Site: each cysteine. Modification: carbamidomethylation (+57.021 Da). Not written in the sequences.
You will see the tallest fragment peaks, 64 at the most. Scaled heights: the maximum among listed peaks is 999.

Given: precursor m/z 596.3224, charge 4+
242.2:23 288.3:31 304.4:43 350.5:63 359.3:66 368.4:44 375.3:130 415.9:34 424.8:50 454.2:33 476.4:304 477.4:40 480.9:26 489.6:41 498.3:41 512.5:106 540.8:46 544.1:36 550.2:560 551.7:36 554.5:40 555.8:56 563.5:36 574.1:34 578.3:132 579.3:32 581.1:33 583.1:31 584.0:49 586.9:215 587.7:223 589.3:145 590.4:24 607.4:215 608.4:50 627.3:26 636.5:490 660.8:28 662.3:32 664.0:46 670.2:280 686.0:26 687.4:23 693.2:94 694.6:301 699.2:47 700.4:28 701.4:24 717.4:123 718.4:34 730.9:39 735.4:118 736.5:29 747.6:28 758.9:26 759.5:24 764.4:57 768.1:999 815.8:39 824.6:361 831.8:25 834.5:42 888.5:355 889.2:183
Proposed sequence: FTISRDNPKNTLFLQMTSLR [0.75]; alternatively FTISRDNPKNTLFLQMTSIR [0.25]
The I/L forms fit the peaks equally well.
Measured neutral mass: 2381.260 Da
Ions assigned (top candidate): 288.3 y2+; 375.3 y3+; 476.4 y4+; 607.4 y5+; 735.4 y6+; 834.5 b7+; 694.6 b12++; 768.1 b13++; 512.5 b13+++; 824.6 b14++; 550.2 b14+++; 888.5 b15++; 636.5 b16+++; 670.2 b17+++; 589.3 y5-H2O+; 578.3 b10-H2O++; 587.7 b10++ or y15-H2O+++; 717.4 y6-H2O+ or y12-H2O++; 477.4 y4+ M+1; 608.4 y5+ M+1; 736.5 y6+ M+1

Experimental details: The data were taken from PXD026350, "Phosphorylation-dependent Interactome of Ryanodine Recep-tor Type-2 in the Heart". organism=Mus musculus. Sample conditions: material: heart ventricle lysate; treatment: IgG isotype control antibody. Digest: trypsin. Spectra from LTQ Orbitrap Discovery, fragmentation method CID. Fragment tolerance: 0.5 m/z.